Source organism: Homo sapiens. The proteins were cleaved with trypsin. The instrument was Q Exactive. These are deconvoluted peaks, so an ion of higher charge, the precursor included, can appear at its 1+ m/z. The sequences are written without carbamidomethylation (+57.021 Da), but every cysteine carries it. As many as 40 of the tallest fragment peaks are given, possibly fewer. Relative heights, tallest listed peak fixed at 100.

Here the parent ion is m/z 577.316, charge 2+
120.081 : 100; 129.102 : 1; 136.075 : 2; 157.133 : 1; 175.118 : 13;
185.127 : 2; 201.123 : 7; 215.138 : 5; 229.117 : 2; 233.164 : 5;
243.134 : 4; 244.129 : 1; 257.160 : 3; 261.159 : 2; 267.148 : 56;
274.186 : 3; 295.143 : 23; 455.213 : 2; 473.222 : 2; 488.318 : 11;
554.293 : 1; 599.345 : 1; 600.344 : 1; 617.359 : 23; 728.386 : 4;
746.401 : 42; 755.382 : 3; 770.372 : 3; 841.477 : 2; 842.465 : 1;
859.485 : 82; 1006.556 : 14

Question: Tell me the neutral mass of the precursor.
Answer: Subtract 1.00728 from the m/z and multiply the result by 2: 1152.617 Da.

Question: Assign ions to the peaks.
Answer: 175.118 y1, 274.186 y2, 488.318 y4, 617.359 y5, 746.401 y6, 859.485 y7, 1006.556 y8, 295.143 b2, 257.160 y2-NH3, 599.345 y5-H2O, 728.386 y6-H2O, 841.477 y7-H2O, 842.465 y7-NH3, 267.148 a2, 215.138 internal TL, 233.164 internal FL-CO, 243.134 internal LE, 261.159 internal FL, 473.222 internal LEET, 120.081 F immonium

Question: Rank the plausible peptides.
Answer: FFLEETLVR
Certainty: confident, 99%